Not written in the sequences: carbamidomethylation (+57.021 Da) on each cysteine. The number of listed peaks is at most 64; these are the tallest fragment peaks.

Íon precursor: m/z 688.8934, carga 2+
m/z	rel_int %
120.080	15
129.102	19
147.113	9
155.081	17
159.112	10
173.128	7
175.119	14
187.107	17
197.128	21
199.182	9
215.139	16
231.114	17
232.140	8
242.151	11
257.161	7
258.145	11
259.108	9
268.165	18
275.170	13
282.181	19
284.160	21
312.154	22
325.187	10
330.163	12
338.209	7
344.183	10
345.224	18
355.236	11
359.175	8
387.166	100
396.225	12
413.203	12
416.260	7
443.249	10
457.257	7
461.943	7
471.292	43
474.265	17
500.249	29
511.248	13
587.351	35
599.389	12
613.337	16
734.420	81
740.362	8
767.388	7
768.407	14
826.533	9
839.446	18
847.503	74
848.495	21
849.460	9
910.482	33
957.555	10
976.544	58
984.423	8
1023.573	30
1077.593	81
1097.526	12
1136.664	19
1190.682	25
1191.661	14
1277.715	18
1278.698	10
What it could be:
1. VSLTELFIELGR (secure)
Mods: none | Formula: C63H105N15O19 | Calculated mass: 1375.7711 Da | Bonds covered: 11 of 11 | Species: Saccharomyces cerevisiae
Peak labels:
1077.593 y9
734.420 y6
847.503 y7
976.544 y8
587.351 y5
1190.682 y10
282.181 b3-H2O
1277.715 y11
345.224 y3
474.265 y4
187.107 b2
120.080 immonium F
175.119 y1
159.112 a2
344.183 int. LTE
232.140 y2

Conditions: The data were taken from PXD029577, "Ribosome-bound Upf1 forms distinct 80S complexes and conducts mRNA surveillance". The sample was obtained from Saccharomyces cerevisiae. Sample details: method: Orbitrap Fusion Lumos, C-terminal FLAG tag dataset. Digestion protease: trypsin.